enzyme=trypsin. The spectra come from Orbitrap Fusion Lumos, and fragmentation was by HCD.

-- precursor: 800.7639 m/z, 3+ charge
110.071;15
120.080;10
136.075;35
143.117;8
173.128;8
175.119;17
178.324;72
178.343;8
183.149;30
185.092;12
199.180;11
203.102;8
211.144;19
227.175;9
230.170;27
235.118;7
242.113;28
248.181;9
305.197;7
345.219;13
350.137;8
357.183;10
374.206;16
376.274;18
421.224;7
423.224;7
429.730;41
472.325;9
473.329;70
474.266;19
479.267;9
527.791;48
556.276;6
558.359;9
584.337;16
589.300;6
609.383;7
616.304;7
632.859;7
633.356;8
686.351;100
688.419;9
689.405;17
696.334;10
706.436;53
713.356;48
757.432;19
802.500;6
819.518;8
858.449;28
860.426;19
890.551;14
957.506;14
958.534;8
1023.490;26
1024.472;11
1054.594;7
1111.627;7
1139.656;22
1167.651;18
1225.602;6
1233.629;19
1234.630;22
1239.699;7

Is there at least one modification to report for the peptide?
Yes, a TMT 6/10/11-plex tag on the N-terminus.

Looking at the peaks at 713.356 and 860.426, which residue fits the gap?
The residue matching the gap of 147.070 is phenylalanine (F), residue mass 147.068.

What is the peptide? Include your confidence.
(tmt)-ERVEDVPIPIYFPPESQR (almost certain)

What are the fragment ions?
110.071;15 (unknown)
120.080;10 (F immonium)
136.075;35 (Y immonium)
143.117;8 (unknown)
173.128;8 (unknown)
175.119;17 (y1)
178.324;72 (unknown)
178.343;8 (unknown)
183.149;30 (unknown)
185.092;12 (unknown)
199.180;11 (unknown)
203.102;8 (unknown)
211.144;19 (unknown)
227.175;9 (unknown)
230.170;27 (cleaved tag)
235.118;7 (unknown)
242.113;28 (unknown)
248.181;9 (unknown)
305.197;7 (unknown)
345.219;13 (unknown)
350.137;8 (unknown)
357.183;10 (y6++)
374.206;16 (internal-PIY)
376.274;18 (unknown)
421.224;7 (b5-NH3++)
423.224;7 (unknown)
429.730;41 (b5++)
472.325;9 (unknown)
473.329;70 (unknown)
474.266;19 (unknown)
479.267;9 (b6++)
527.791;48 (b7++)
556.276;6 (unknown)
558.359;9 (unknown)
584.337;16 (b8++)
589.300;6 (unknown)
609.383;7 (unknown)
616.304;7 (y5)
632.859;7 (b9++)
633.356;8 (b9++ M+1)
686.351;100 (unknown)
688.419;9 (unknown)
689.405;17 (b10++)
696.334;10 (y6-NH3)
706.436;53 (unknown)
713.356;48 (y6)
757.432;19 (unknown)
802.500;6 (unknown)
819.518;8 (unknown)
858.449;28 (b5)
860.426;19 (y7)
890.551;14 (unknown)
957.506;14 (b6)
958.534;8 (unknown)
1023.490;26 (y8)
1024.472;11 (unknown)
1054.594;7 (unknown)
1111.627;7 (unknown)
1139.656;22 (a8)
1167.651;18 (b8)
1225.602;6 (unknown)
1233.629;19 (y10)
1234.630;22 (y10 M+1)
1239.699;7 (unknown)

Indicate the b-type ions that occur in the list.
b5, b6, b7, b8, b9 and b10.

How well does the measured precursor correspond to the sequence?
The theoretical m/z is 800.7635, which gives an error of +0.4 ppm.

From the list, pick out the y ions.
y1, y5, y6, y7, y8 and y10.

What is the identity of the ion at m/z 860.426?
The identity of the m/z 860.426 peak is y7: the last 7 residues (FPPESQR), charge 1+.